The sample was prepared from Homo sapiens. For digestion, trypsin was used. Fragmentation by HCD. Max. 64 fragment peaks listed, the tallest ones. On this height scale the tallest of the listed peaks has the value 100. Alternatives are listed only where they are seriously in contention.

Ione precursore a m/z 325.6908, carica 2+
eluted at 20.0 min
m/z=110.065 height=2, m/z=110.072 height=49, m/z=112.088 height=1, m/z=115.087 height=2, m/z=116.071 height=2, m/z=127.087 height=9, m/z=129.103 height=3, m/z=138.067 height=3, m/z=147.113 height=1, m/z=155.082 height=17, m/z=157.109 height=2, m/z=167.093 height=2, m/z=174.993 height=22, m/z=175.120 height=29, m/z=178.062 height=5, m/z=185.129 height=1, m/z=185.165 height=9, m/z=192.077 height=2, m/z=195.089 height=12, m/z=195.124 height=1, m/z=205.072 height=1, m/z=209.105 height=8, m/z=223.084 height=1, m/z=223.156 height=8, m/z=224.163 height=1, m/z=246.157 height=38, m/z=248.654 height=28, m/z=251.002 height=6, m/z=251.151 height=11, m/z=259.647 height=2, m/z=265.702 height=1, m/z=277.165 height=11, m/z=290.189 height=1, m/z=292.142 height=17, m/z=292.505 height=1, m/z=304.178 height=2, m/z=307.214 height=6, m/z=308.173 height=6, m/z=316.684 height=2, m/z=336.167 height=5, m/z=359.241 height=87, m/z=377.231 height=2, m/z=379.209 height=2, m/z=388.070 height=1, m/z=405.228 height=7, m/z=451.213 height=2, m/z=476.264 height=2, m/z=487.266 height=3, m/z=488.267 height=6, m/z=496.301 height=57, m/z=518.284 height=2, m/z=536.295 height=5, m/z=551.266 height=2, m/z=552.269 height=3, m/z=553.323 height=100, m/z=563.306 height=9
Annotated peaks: 553.32 -> y5; 359.24 -> y3; 496.30 -> y4; 110.07 -> immonium H; 246.16 -> y2; 175.12 -> y1; 248.65 -> y4++; 155.08 -> b2; 292.14 -> b3; 195.09 -> int. GH; 277.17 -> y5++; 251.15 -> int. HL; 127.09 -> a2; 223.16 -> int. HL-CO; 405.23 -> b4; 308.17 -> int. GHL; 536.30 -> y5-NH3; 167.09 -> int. GH-CO; 377.23 -> a4; 316.68 -> parent-H2O++; 476.26 -> b5; 379.21 -> int. GHLA; 157.11 -> y1-H2O; 185.13 -> int. LA; 112.09 -> immonium R-NH3
Top candidate: PGHLAR, 98%
Mods: none | Elemental formula: C28H47N11O7 | Theoretical neutral mass: 649.3660 Da | Share of listed intensity explained: 81% | Protein: CCHC-type zinc finger nucleic acid binding protein (CNBP, P62633) | Protein's organism: Homo sapiens